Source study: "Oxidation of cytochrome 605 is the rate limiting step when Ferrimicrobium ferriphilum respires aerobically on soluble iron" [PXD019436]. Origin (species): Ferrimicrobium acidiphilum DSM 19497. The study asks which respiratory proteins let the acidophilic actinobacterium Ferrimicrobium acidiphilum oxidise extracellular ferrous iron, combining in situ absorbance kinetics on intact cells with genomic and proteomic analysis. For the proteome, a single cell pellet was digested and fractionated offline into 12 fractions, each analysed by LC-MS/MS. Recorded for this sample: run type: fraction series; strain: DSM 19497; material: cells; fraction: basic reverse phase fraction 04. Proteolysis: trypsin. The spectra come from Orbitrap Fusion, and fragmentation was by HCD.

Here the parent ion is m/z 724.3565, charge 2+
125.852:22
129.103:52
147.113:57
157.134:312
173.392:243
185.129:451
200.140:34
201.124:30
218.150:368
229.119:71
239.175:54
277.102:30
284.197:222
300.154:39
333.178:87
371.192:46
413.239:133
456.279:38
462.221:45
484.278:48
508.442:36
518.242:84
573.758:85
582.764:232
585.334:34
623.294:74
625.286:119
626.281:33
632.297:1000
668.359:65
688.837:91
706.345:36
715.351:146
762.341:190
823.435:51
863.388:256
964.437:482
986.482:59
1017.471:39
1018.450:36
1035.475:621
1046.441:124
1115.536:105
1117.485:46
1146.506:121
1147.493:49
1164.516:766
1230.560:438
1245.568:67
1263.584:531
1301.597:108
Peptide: AIVEATTHYQ(+0.98)DAK (0.99)
Modified residues: deamidation on Q10 | Molecular formula: C63H98N16O23 | Precursor mass error: -0.4 ppm | Matched intensity: 91% | Organism: Ferrimicrobium acidiphilum | Precursor neutral mass: 1446.698 Da
Fragment ions:
125.852:22 = unassigned
129.103:52 = y1-H2O
147.113:57 = y1
157.134:312 = a2
173.392:243 = unassigned
185.129:451 = b2
200.140:34 = y2-H2O
201.124:30 = y2-NH3
218.150:368 = y2
229.119:71 = internal VE
239.175:54 = unassigned
277.102:30 = unassigned
284.197:222 = b3
300.154:39 = internal VEA
333.178:87 = y3
371.192:46 = unassigned
413.239:133 = b4
456.279:38 = a5
462.221:45 = y4
484.278:48 = b5
508.442:36 = unassigned
518.242:84 = y9^2+
573.758:85 = y10-H2O^2+
582.764:232 = y10^2+
585.334:34 = unassigned
623.294:74 = y11-H2O^2+
625.286:119 = y5
626.281:33 = unassigned
632.297:1000 = y11^2+
668.359:65 = b7-H2O
688.837:91 = y12^2+
706.345:36 = unassigned
715.351:146 = precursor-H2O^2+
762.341:190 = y6
823.435:51 = b8
863.388:256 = y7
964.437:482 = y8
986.482:59 = unassigned
1017.471:39 = y9-H2O
1018.450:36 = y9-NH3
1035.475:621 = y9
1046.441:124 = unassigned
1115.536:105 = b10
1117.485:46 = unassigned
1146.506:121 = y10-H2O
1147.493:49 = y10-NH3
1164.516:766 = y10
1230.560:438 = b11
1245.568:67 = y11-H2O
1263.584:531 = y11
1301.597:108 = b12